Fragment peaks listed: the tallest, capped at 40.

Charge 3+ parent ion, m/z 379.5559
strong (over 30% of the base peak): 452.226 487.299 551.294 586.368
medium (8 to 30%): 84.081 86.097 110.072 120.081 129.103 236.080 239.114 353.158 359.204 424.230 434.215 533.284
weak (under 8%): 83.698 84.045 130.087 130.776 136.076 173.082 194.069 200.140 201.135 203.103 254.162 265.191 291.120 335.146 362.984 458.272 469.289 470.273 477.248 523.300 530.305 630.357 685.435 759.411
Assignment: HTNVVVPRSK
Probability: 0.99
Lower-ranked matches: n/a
Chemical formula: C49H85N17O14; Calculated monoisotopic mass: 1135.6462 Da; Precursor mass error: -0.3 ppm; Cleavages seen: 5 of 9; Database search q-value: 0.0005; Taxon: Homo sapiens; Order taken from the database: H1-T2, P7-K10
Marked peaks: 84.081 imm(K-17), 110.072 imm(H), 129.103 y1-18, 130.087 y1-17, 239.114 b2, 254.162 int. PR, 335.146 b3-18, 353.158 b3, 424.230 a4, 434.215 b4-18, 452.226 b4, 469.289 y4-18, 470.273 y4-17, 487.299 y4, 523.300 a5, 533.284 b5-18, 551.294 b5, 586.368 y5, 685.435 y6

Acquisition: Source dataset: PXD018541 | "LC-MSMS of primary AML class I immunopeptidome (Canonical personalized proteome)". The sample originates from Homo sapiens. Undigested sample; no protease applied. What were the spectra measured on? Q Exactive HF.